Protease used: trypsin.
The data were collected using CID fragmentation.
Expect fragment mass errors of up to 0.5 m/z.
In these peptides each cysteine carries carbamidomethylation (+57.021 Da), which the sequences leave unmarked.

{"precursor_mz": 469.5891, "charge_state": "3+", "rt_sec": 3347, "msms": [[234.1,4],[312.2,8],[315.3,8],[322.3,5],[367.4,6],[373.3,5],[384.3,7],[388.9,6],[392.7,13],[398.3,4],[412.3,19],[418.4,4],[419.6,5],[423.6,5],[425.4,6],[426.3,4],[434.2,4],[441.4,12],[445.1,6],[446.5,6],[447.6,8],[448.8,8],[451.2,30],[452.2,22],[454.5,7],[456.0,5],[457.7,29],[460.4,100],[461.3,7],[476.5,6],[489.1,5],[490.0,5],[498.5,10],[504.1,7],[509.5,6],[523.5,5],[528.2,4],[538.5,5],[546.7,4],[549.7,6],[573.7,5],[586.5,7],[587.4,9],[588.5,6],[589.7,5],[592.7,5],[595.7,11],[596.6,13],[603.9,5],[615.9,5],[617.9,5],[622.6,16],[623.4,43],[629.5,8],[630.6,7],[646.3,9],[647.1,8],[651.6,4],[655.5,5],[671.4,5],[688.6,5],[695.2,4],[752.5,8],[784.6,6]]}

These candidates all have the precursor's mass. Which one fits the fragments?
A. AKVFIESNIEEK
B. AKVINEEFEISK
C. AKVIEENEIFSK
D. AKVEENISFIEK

Answer: B (AKVINEEFEISK). b and y ions matched to peaks: 5 for A, 14 for B, 11 for C and 11 for D.

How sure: 99%
Peaks accounted for:
234.1 → y2
392.7 → b7++
412.3 → b4
441.4 → y7++
457.7 → b8-H2O++ or b8-NH3++
476.5 → y4
498.5 → y8++ or a5
587.4 → b10++
595.7 → y10-H2O++
623.4 → y5
655.5 → b6
752.5 → y6
784.6 → b7